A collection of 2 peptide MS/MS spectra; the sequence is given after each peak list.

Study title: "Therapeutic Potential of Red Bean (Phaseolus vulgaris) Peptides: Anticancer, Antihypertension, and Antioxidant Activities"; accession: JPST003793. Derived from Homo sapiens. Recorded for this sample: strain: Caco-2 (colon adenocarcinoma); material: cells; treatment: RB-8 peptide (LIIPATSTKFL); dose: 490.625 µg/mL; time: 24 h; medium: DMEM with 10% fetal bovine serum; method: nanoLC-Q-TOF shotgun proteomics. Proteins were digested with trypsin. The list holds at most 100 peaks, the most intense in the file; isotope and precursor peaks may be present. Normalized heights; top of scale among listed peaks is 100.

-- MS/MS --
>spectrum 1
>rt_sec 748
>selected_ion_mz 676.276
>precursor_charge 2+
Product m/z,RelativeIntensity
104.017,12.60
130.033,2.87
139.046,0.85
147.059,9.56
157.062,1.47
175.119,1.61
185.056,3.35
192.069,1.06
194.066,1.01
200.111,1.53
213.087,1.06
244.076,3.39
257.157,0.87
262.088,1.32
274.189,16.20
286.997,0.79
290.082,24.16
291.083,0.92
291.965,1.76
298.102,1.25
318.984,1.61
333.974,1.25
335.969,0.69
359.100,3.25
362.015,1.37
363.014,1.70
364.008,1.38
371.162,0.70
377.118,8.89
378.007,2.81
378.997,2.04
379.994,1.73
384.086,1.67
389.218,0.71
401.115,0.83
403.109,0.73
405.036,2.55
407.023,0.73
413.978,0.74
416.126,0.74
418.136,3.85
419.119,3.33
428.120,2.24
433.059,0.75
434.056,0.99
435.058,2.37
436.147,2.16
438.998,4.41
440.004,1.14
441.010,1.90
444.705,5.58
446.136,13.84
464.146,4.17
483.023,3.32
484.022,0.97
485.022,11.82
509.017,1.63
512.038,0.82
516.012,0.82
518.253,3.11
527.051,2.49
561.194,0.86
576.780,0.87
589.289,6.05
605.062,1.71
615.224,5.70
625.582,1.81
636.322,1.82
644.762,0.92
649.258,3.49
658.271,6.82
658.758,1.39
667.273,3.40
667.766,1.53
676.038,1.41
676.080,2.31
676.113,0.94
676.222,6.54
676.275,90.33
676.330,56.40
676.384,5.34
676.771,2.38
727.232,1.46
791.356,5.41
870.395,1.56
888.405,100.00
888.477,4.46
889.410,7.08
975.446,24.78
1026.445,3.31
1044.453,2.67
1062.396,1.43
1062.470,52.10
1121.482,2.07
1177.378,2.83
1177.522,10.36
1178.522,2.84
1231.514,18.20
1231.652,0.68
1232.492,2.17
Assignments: 175.119 [y1 +R] | 274.189 [y2 +V] | 389.218 [y3 +D] | 518.253 [y4 +E] | 589.289 [y5 +A] | 791.356 [y7 +DS] | 888.405 [y8 +P] | 444.705 [y8++] | 975.446 [y9 +S] | 1062.470 [y10 +S] | 290.082 [b2 +C[+71.0371]D] | 377.118 [b3 +S] | 464.146 [b4 +S] | 561.194 [b5 +P] | 257.157 [y2-NH3] | 870.395 [y8-H2O] | 1044.453 [y10-H2O] | 359.100 [b3-H2O] | 446.136 [b4-H2O] | 147.059 [a1] | 262.088 [a2] | 436.147 [a4] | 667.273 [precursor-H2O++] | 667.766 [precursor-NH3++] | 676.275 [precursor++] | 213.087 [internal PD] | 615.224 [internal PDSAED] | 291.083 [b2 isotope] | 676.771 [precursor++ isotope] | 889.410 [y8 isotope]
Plausible peptides:
* C[+71.0371]DSSPDSAEDVR - 90%

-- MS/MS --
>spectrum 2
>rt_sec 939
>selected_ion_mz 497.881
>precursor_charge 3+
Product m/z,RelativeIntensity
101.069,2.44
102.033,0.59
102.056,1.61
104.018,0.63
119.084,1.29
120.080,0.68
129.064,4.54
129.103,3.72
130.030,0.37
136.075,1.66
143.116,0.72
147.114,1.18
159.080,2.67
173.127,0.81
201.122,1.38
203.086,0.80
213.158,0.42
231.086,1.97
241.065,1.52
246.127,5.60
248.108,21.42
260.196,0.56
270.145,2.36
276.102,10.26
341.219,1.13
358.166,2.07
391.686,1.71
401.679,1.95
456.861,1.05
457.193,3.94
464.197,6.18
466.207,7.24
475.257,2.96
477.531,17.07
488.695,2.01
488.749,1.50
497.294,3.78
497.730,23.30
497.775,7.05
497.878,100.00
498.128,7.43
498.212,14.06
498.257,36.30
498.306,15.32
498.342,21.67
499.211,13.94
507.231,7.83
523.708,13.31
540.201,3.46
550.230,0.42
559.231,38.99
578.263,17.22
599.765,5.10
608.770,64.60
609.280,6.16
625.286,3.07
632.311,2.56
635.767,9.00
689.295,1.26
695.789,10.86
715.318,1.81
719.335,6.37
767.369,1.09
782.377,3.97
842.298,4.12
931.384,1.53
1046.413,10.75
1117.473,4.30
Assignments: 147.114 [y1 +K] | 507.231 [y4 +GC[+71.0371]E] | 578.263 [y5 +A] | 715.318 [y6 +H] | 358.166 [y6++] | 401.679 [y7++ +S] | 931.384 [y8 +E] | 466.207 [y8++] | 1046.413 [y9 +D] | 523.708 [y9++] | 1117.473 [y10 +A] | 559.231 [y10++] | 608.770 [y11++ +V] | 695.789 [y12++ +C[+71.0371]] | 464.197 [y12+++] | 276.102 [b2 +TC[+71.0371]] | 129.103 [y1-H2O] | 457.193 [y8-H2O++] | 550.230 [y10-H2O++] | 599.765 [y11-H2O++] | 248.108 [a2] | 497.878 [precursor+++] | 102.056 [Imm-E] | 498.212 [precursor+++ isotope]
Plausible peptides:
* TC[+71.0371]VADESHAGC[+71.0371]EK - 90%
Protein: Albumin (ALB, P02769)
Location: 76-88